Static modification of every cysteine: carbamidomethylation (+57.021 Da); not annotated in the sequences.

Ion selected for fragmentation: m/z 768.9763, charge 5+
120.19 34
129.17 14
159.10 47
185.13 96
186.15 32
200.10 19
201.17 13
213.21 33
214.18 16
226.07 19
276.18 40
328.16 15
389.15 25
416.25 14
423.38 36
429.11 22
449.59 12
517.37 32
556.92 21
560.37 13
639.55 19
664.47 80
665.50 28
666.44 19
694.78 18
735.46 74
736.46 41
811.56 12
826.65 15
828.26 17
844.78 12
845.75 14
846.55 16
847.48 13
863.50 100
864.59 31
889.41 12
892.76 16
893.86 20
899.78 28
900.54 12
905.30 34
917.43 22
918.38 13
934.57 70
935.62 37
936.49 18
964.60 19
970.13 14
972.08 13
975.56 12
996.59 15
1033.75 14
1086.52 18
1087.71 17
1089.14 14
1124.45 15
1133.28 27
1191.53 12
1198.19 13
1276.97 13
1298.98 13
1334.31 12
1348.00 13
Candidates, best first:
* LVDTMIKDGLWDAFNGYHMGQTAENVAQAFQLTR, confident, 99%
Molecular formula: C170H258N46O52S2
Cleavages seen: 14 of 33
Neutral mass: 3839.845 Da
Marked peaks: immonium F at 120.19 | immonium W at 159.10 | a2 at 185.13 | b2 at 213.21 | y2 at 276.18 | b3 at 328.16 | y3 at 389.15 | y4 at 517.37 | b5 at 560.37 | y5 at 664.47 | y5+i at 665.50 | y6 at 735.46 | y6+i at 736.46 | y7-NH3 at 846.55 | y7 at 863.50 | y7+i at 864.59 | y8 at 934.57 | y8+i at 935.62 | y9 at 1033.75 | b10 at 1086.52 | b20^2 at 1133.28 | b24^2 at 1348.00

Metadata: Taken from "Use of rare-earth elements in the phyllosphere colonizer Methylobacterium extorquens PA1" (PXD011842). The origin of the sample is Methylorubrum extorquens PA1. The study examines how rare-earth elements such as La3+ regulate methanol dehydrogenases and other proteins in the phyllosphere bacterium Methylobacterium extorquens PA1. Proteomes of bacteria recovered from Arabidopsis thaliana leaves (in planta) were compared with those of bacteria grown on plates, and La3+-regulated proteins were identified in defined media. Experimental condition: strain: PA1; material: bacterial cells. The protein sample was treated with trypsin for digestion. Measured on Orbitrap Fusion (HCD). Fragment tolerance: 0.5 m/z.